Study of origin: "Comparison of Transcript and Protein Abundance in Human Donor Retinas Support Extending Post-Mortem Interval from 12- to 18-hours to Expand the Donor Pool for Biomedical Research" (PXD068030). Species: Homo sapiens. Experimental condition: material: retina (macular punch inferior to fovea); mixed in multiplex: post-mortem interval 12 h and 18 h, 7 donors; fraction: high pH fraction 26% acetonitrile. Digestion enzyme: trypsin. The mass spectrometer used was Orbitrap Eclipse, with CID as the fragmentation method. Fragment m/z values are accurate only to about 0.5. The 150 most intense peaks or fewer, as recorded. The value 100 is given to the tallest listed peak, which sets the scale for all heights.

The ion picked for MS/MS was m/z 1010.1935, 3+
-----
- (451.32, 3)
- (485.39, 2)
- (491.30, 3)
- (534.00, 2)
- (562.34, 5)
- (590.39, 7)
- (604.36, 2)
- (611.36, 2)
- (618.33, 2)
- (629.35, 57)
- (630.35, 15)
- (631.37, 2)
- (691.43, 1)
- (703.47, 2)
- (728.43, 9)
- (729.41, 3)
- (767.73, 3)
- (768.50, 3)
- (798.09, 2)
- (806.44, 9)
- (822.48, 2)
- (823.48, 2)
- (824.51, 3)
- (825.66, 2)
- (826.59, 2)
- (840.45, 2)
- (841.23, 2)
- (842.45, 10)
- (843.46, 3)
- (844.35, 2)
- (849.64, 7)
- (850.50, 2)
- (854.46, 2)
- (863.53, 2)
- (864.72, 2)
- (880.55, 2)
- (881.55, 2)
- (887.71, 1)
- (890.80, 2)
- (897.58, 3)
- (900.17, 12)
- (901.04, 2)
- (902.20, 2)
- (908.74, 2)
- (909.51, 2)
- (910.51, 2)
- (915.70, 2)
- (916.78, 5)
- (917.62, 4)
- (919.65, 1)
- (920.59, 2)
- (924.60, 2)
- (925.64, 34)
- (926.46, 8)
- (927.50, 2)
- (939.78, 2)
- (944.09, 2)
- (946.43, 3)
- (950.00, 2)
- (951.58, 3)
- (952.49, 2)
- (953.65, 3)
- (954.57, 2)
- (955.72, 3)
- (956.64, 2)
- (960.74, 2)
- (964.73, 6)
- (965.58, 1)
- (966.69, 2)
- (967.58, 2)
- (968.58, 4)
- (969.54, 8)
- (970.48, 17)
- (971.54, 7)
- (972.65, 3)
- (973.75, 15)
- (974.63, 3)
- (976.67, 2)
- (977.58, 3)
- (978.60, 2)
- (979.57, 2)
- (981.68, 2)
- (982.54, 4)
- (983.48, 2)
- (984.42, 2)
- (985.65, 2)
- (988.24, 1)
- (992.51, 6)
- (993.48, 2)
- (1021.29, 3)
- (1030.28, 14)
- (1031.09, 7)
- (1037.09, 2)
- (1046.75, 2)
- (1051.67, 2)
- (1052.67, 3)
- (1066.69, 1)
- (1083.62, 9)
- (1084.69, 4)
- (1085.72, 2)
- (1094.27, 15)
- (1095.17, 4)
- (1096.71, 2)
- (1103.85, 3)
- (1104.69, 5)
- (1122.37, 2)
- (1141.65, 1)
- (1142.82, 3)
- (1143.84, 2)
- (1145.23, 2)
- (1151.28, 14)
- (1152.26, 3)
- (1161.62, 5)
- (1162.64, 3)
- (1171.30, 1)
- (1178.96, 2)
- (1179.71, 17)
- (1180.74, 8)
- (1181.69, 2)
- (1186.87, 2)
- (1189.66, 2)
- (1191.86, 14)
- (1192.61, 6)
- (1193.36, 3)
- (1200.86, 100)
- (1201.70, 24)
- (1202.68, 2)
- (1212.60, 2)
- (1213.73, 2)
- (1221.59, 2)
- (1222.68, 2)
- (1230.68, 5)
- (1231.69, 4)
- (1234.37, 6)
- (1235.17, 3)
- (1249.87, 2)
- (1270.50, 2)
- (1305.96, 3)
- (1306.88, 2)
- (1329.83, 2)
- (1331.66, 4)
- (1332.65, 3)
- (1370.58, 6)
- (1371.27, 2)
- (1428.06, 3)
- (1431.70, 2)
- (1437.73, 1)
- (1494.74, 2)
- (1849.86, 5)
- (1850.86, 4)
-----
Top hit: EK[TMTpro]PYFPIPEEYTFIQNVPLEDR
Estimated probability: 99%
Could also be: -
PTMs: a TMTpro tag on K2 | Elemental formula: C136[13C]7H211N29[15N]2O41 | Calculated monoisotopic mass: 3027.5554 Da | Bonds covered: 10 of 21 | Protein match: Heterogeneous nuclear ribonucleoprotein U (HNRNPU, Q00839) | Location: 463-484
Explained peaks:
mz,ion
562.34,b(2)
590.39,b(7)++
611.36,y(5)-H2O
629.35,y(5)
630.35,y(5) M+1
728.43,y(6)
729.41,y(6) M+1
824.51,y(7)-H2O
825.66,y(7)-H2O M+1
842.45,y(7)
843.46,y(7) M+1
849.64,b(11)++
900.17,b(12)++
925.64,y(15)++
951.58,b(5)-H2O
969.54,b(5)
970.48,y(8)
971.54,y(8) M+1
973.75,b(13)++
1030.28,b(14)++
1083.62,y(9)
1084.69,y(9) M+1
1094.27,b(15)++
1151.28,b(16)++
1179.71,b(7)
1180.74,b(7) M+1
1191.86,b(17)-H2O++
1200.86,b(17)++
1230.68,y(10)
1231.69,y(10) M+1
1331.66,y(11)
1332.65,y(11) M+1
1849.86,y(15)
1850.86,y(15) M+1